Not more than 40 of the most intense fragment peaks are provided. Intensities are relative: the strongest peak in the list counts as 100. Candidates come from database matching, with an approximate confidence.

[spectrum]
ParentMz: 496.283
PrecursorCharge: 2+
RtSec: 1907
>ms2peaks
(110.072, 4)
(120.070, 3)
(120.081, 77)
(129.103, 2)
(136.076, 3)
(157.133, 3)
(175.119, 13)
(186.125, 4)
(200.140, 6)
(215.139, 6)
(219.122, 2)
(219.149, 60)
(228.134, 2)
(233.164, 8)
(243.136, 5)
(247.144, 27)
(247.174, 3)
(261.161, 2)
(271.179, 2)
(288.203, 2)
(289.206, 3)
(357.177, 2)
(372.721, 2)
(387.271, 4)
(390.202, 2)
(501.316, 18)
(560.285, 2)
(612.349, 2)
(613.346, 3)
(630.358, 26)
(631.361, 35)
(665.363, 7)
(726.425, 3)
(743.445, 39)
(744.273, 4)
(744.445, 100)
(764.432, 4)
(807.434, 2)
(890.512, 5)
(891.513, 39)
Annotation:
  175.119 y1 +R
  387.271 y3 +IV
  501.316 y4 +N
  630.358 y5 +E
  743.445 y6 +L
  890.512 y7 +F
  612.349 y5-H2O
  357.177 internal LEN
  390.202 internal FLE
  120.081 immonium F
Assignment: TFLENIVR, 95%
Modified residues: none | Monoisotopic mass: 990.5498 Da | Share of listed intensity explained: 35% | Bond coverage: 6 of 7 | Specificity: one end was not made by the enzyme

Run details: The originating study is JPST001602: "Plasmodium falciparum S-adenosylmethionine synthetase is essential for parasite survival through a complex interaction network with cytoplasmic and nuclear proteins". Experimental condition: organism: Plasmodium falciparum; strain: NF54; extract: streptavidin pull-down of biotinylated proteins; method: nanoLC-MS/MS Orbitrap Exploris 480 DDA positive mode. Enzyme used for proteolysis: trypsin. Fragmented using HCD.